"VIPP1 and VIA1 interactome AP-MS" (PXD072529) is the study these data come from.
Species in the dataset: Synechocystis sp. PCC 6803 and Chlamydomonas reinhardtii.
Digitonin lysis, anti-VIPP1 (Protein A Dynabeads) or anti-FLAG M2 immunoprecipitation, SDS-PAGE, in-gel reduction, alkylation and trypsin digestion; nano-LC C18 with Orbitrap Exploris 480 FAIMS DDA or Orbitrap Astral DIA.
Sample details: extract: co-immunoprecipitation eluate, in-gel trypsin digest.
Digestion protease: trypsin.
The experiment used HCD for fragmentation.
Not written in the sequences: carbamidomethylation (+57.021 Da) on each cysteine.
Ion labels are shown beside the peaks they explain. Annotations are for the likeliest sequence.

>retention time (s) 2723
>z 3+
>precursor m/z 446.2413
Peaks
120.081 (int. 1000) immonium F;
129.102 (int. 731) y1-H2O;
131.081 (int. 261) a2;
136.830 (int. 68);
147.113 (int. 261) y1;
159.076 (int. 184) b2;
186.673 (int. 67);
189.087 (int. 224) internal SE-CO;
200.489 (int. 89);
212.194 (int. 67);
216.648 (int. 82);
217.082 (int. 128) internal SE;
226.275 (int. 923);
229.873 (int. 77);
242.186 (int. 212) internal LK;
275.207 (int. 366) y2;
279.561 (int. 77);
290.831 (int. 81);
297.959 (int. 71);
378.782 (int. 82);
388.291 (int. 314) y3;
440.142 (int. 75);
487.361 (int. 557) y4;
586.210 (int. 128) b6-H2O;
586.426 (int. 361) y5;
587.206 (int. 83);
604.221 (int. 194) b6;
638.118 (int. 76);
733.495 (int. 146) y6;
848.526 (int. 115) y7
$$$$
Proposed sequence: TGSENDFVVLKK
Confidence in the match: confident
Chemical formula: C59H97N15O20; Intensity explained: 73%; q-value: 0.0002; Observed mass: 1335.702 Da; Order not shown by the fragments: T1-G2, S3-N5